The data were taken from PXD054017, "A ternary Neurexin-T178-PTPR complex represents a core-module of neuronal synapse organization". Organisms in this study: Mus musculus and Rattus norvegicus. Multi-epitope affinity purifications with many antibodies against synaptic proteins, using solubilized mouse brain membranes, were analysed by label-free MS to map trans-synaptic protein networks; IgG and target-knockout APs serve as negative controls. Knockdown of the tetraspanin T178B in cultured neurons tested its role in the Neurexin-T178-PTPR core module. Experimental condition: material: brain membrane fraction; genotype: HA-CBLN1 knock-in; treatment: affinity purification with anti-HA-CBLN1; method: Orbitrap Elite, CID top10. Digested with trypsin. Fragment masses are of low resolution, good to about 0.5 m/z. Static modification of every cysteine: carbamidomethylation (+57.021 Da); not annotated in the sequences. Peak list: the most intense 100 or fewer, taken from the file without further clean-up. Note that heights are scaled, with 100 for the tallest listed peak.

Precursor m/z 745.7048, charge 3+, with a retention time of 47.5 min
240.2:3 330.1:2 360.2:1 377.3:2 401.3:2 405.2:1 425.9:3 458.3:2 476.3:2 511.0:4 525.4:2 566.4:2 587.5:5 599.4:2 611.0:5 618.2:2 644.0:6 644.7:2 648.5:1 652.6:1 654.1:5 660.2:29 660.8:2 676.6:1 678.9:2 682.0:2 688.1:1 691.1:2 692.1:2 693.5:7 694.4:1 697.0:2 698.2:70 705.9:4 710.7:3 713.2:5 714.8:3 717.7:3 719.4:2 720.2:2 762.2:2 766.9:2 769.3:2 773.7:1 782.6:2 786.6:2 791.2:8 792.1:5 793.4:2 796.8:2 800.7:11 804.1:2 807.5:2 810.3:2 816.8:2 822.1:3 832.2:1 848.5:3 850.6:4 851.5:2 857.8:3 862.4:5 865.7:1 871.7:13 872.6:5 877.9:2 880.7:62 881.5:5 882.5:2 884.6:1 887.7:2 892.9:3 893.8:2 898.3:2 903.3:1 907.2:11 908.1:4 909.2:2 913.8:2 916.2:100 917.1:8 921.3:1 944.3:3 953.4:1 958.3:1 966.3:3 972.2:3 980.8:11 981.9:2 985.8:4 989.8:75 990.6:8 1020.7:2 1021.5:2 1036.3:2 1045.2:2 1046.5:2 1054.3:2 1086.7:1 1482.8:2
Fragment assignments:
1020.7: y9
511.0: y9 2+
644.0: y11 2+ +HE
800.7: y14 2+ +S(fo)VV
880.7: y15 2+ +C
916.2: y16 2+ +A
989.8: y17 2+ +F
660.2: y17 3+
698.2: y18 3+ +L
887.7: b16 2+
944.3: b17 2+ +L
871.7: y15-H2O 2+
907.2: y16-H2O 2+
980.8: y17-H2O 2+
240.2: b3-H2O
458.3: b5-H2O
Possible sequences:
1. GSLFACS(fo)VVHEGLHNHLTTK, probability 0.85
2. anything else, probability 0.15
Mods: formylation on S7; Elemental formula: C97H151N29O30S; Calculated mass: 2234.0902 Da; Precursor error: +1.0 ppm; Bonds covered: 9 of 19; Precursor neutral mass: 2234.093 Da